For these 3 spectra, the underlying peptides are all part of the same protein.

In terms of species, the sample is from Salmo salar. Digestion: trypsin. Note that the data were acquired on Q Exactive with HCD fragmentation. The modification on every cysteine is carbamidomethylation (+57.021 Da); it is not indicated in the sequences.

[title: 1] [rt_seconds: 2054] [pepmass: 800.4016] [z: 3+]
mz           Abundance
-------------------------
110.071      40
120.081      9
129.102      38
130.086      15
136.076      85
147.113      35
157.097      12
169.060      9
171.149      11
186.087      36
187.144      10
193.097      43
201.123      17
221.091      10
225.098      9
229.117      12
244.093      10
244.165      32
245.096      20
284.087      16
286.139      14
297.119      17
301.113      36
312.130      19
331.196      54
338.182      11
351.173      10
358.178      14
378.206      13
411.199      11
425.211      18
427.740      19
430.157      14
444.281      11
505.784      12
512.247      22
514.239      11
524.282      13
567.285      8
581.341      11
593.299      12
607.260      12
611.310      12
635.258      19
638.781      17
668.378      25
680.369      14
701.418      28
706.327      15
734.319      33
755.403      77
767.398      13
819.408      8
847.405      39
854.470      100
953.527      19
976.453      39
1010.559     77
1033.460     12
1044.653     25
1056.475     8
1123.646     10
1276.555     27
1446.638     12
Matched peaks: 147.11 = y1 +K | 244.17 = y2 +P | 331.20 = y3 +S | 444.28 = y4 +I | 581.34 = y5 +H | 668.38 = y6 +S | 755.40 = y7 +S | 378.21 = y7 2+ | 854.47 = y8 +V | 427.74 = y8 2+ | 953.53 = y9 +V | 1010.56 = y10 +G | 505.78 = y10 2+ | 1123.65 = y11 +L | 221.09 = b2 +GY | 635.26 = b5 +YNH | 734.32 = b6 +V | 847.41 = b7 +L | 976.45 = b8 +E | 1033.46 = b9 +G | 1276.56 = b11 +QD | 638.78 = b11 2+ | 1446.64 = b13 +LG | 129.10 = y1-H2O | 130.09 = y1-NH3 | 157.10 = y3-H2O 2+ | 193.10 = a2 | 607.26 = a5 | 706.33 = a6 | 819.41 = a7 | 186.09 = int GQ | 201.12 = int IS | 225.10 = int SH | 229.12 = int DL | 244.09 = int QD | 286.14 = int DLG | 301.11 = int GQD | 312.13 = int SSH | 338.18 = int SHI | 411.20 = int VSSH | 425.21 = int SSHI | 430.16 = int EGQD | 514.24 = int YNHV | 110.07 = imm. H | 136.08 = imm. Y
Putative peptide: GYYNHVLEGQDLGVVSSHISPK
Estimated probability: 0.99

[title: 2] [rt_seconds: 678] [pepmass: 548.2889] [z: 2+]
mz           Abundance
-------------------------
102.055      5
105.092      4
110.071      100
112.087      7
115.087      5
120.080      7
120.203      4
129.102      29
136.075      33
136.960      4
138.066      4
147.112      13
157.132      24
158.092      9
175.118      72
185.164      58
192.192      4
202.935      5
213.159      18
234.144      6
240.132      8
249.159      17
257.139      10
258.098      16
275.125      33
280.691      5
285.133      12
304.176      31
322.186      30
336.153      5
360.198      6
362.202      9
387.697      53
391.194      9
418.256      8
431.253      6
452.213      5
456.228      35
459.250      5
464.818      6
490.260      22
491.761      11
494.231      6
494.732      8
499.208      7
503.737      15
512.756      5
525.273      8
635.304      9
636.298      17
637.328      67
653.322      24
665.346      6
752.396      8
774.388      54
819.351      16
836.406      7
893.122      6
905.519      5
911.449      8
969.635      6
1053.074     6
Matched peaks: 175.12 = y1 +R | 391.19 = y3 +TD | 490.26 = y4 +V | 637.33 = y5 +F | 774.39 = y6 +H | 387.70 = y6 2+ | 911.45 = y7 +H | 456.23 = y7 2+ | 322.19 = b3 +AIH | 459.25 = b4 +H | 158.09 = y1-NH3 | 304.18 = b3-H2O | 157.13 = a2 | 431.25 = a4 | 257.14 = int HF-CO | 275.13 = int HH | 285.13 = int HF | 110.07 = imm. H | 112.09 = imm. R-NH3 | 120.08 = imm. F
Putative peptide: AIHHFVTDR
Estimated probability: 0.99

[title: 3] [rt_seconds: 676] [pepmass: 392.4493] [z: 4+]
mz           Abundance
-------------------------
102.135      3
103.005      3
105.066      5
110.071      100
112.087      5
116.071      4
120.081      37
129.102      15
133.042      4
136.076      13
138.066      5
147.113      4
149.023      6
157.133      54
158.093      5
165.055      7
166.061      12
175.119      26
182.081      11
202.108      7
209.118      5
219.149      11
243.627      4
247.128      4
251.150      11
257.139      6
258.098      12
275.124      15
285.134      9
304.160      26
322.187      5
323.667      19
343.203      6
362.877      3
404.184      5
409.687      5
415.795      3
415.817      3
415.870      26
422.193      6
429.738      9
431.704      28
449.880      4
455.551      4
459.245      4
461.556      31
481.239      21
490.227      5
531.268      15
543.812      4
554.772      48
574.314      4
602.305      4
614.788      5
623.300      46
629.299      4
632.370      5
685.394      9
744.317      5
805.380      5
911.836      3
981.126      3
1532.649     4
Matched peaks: 175.12 = y1 +R | 304.16 = y2 +E | 490.23 = y4 +GE | 323.67 = y5 2+ +R | 431.70 = y7 2+ +TD | 481.24 = y8 2+ +V | 554.77 = y9 2+ +F | 623.30 = y10 2+ +H | 415.87 = y10 3+ | 461.56 = y11 3+ +H | 322.19 = b3 +AIH | 459.25 = b4 +H | 158.09 = y1-NH3 | 629.30 = y5-NH3 | 614.79 = y10-NH3 2+ | 157.13 = a2 | 247.13 = int HH-CO | 251.15 = int IH | 257.14 = int HF-CO | 275.12 = int HH | 285.13 = int HF | 422.19 = int HHF | 110.07 = imm. H | 112.09 = imm. R-NH3 | 120.08 = imm. F
Putative peptide: AIHHFVTDRGEER
Estimated probability: 0.99

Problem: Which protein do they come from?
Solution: N-acetylmuramoyl-L-alanine amidase (LOC106564993, A0A1S3L7S4).

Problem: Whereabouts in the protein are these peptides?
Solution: AIHHFVTDR (94-102), AIHHFVTDRGEER (94-106), GYYNHVLEGQDLGVVSSHISPK (227-248).

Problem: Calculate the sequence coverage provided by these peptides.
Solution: The coverage comes to 35 of 482 residues, or 7%.